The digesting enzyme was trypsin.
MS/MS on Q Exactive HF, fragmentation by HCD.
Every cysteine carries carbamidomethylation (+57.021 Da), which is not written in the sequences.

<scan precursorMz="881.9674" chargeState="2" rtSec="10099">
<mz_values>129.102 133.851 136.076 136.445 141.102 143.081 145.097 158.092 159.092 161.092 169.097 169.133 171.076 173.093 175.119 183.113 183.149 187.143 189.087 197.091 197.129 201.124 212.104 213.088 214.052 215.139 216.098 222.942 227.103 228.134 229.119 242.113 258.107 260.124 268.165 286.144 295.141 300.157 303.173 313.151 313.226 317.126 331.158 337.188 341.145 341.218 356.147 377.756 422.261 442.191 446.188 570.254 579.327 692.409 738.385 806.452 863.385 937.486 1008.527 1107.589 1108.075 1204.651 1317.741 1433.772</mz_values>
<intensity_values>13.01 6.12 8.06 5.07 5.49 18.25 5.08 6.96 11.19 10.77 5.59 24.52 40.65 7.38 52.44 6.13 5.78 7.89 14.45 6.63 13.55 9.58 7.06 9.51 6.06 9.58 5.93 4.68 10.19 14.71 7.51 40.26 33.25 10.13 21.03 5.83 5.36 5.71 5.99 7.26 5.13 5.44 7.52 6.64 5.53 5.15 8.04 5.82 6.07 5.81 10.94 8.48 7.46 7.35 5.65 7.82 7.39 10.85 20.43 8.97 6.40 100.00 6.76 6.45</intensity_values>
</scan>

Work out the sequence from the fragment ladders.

Neutral mass 1761.920 Da (precursor m/z 881.9674, 2+).

y fragments, read from the C-terminus, starting with one water and one proton (19.018):
y1 175.119: +156.101 = R
y(n) 579.327: +404.208 = an unread stretch
y(n) 692.409: +113.082 = L/I
y(n) 806.452: +114.043 = N
y(n) 937.486: +131.034 = M
y(n) 1008.527: +71.041 = A
y(n) 1107.589: +99.062 = V
y(n) 1204.651: +97.062 = P
y(n) 1317.741: +113.090 = L/I
Last y -> MH+ (whole peptide): 445.19 = an unread stretch

b series, N-terminal residue first, counted from a proton (1.007):
b2 189.087: +188.080 = possibly G + M, or S + T (order not shown)
b3 260.124: +71.037 = A
b4 331.158: +71.034 = A
b5 446.188: +115.030 = D

The steps fix <gap 188.080>AADLPVAMNL<gap 404.208>R, where a mass stands for residues that they leave open. L is written for L/I.

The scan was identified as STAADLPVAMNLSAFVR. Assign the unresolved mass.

- ST: calculated 188.080, observed 188.080
- SAFV: calculated 404.206, observed 404.208
The whole peptide comes to 1761.908 Da, against 1761.920 measured.

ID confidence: 99%
Peak identities: internal-AA (143.081), internal-TA-CO (145.097), y1-NH3 (158.092), a2 (161.092), internal-PV-CO (169.133), b2-H2O (171.076), internal-TA (173.093), y1 (175.119), internal-LS-H2O (183.113), b2 (189.087), internal-PV (197.129), internal-LS (201.124), internal-NL (228.134), internal-DL (229.119), b3-H2O (242.113), internal-AAD (258.107), b3 (260.124), internal-PVA (268.165), internal-ADL (300.157), b4-H2O (313.151), internal-AMN (317.126), b4 (331.158), b5 (446.188), y5 (579.327), y6 (692.409), y7 (806.452), y8 (937.486), y9 (1008.527), y10 (1107.589), y11 (1204.651), y12 (1317.741)